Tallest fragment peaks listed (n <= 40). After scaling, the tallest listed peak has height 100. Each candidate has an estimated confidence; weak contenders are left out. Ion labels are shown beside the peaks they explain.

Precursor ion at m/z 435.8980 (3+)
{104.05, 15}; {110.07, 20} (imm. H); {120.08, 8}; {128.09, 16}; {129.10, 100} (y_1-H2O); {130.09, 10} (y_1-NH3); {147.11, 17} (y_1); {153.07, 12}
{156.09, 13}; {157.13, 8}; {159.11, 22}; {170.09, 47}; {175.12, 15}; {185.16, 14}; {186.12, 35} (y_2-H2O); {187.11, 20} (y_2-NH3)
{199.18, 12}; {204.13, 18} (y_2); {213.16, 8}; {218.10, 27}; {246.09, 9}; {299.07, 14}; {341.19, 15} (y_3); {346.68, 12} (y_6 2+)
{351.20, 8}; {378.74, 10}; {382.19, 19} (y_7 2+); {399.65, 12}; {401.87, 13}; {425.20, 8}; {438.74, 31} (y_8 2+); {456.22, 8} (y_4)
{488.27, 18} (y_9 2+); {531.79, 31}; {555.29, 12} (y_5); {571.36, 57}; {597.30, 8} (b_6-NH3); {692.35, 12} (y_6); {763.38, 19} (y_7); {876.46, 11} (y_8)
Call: NICVLAHVDHGK (fairly confident)
Elemental formula: C56H92N18O16S
Precursor error: +4.8 ppm
Share of listed intensity explained: 50%
Bond coverage: 9 of 11
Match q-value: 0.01
Source protein: Elongation factor-like GTPase 1 (EFL1, Q7Z2Z2)
Location: 21-32
Protein's organism: Homo sapiens
Neutral mass: 1304.672 Da
Residues the ladder does not order: N1-C3

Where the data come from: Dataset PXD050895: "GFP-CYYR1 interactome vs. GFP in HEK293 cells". The sample was obtained from Homo sapiens. Conditions of this sample: strain: HEK293; material: cell lysate; extract: GFP-Trap affinity pull-down. Enzymatic digestion was performed using trypsin. Acquired on Q Exactive HF-X with HCD.